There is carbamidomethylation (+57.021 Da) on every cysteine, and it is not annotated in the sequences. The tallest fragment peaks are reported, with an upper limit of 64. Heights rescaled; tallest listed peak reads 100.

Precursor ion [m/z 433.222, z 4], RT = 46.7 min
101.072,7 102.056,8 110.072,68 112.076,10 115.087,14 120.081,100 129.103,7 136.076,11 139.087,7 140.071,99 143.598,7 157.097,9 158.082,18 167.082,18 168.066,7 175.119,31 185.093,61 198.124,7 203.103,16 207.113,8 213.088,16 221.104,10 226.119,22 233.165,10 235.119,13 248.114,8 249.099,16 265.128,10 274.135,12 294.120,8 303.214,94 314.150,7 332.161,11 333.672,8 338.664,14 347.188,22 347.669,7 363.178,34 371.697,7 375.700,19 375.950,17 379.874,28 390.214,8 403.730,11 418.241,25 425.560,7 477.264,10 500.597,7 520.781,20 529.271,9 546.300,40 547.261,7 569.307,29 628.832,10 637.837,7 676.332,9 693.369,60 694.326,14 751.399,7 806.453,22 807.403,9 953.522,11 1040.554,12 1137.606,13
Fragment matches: [(101.072, "imm. Q"), (102.056, "a1"), (110.072, "imm. H"), (120.081, "imm. F"), (143.598, "y2-NH3(2+)"), (157.097, "PS-CO internal"), (167.082, "PS-H2O internal"), (175.119, "y1"), (185.093, "PS internal"), (198.124, "PQ-CO internal"), (203.103, "a2"), (213.088, "b2-H2O"), (226.119, "PQ internal"), (235.119, "HP internal"), (303.214, "y2"), (314.150, "PSF-H2O internal"), (332.161, "PSF internal"), (347.188, "y5(2+)"), (363.178, "PQH internal"), (375.700, "y12(4+)"), (375.950, "y12(4+) 13C"), (379.874, "y9(3+)"), (403.730, "y6(2+)"), (418.241, "y3"), (425.560, "y10(3+)"), (477.264, "y7(2+)"), (500.597, "y12(3+)"), (520.781, "y8(2+)"), (529.271, "y4-NH3"), (546.300, "y4"), (547.261, "PQHPS internal"), (569.307, "y9(2+)"), (628.832, "y10-H2O(2+)"), (637.837, "y10(2+)"), (693.369, "y5"), (806.453, "y6"), (953.522, "y7"), (1040.554, "y8"), (1137.606, "y9")]
Sequences that fit:
  Q[+0.9840]TPQHPSFLFQDKR: 0.80
  QTPQ[+0.9840]HPSFLFQDKR: 0.20
These differ only in where the modification sits.
From protein: Galectin-3-binding protein (LGALS3BP, Q08380) | Species: Homo sapiens | Observed mass: 1728.859 Da

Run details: The sample under study is from Homo sapiens. Fragmentation mode: HCD.